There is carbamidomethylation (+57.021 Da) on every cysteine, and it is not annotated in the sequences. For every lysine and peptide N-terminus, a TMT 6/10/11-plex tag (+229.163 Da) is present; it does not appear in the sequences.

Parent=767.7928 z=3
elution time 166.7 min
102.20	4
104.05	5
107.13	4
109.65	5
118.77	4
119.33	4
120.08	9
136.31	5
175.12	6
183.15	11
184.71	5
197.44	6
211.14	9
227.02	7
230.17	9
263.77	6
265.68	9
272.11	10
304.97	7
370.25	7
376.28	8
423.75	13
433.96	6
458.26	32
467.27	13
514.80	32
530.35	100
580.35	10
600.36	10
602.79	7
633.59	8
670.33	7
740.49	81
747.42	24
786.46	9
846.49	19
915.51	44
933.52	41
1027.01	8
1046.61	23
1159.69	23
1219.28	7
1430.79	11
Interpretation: LEQFVSILMASIPLPGK
Confidence: 0.99
Modifications: only the fixed ones | Calculated mass: 2300.3584 Da | Precursor mass error: -0.8 ppm | Matched intensity: 65% | Cleavages seen: 9 of 16 | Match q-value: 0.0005 | From protein: Purine nucleoside phosphorylase (PNP, A0ABI7XWD4) | Observed mass: 2300.357 Da | Order taken from the database: L1-Q3, M9-I12, P13-L14, P15-G16
Labelled peaks:
376.28 y1+
530.35 y3+
265.68 y3++
740.49 y5+
600.36 b3+
747.42 b4+
846.49 b5+
933.52 b6+
1046.61 b7+
1159.69 b8+
915.51 b6-H2O+
1430.79 b11-H2O+
183.15 int(IP-CO)
211.14 int(IP)
104.05 imm(M)
120.08 imm(F)
230.17 tag ion

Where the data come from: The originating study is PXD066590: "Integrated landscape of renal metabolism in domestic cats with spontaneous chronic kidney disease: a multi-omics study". The sample material stems from Felis catus. Sample details: material: kidney medulla. The peptides result from digestion with trypsin. The mass spectrometer was Orbitrap Fusion Lumos.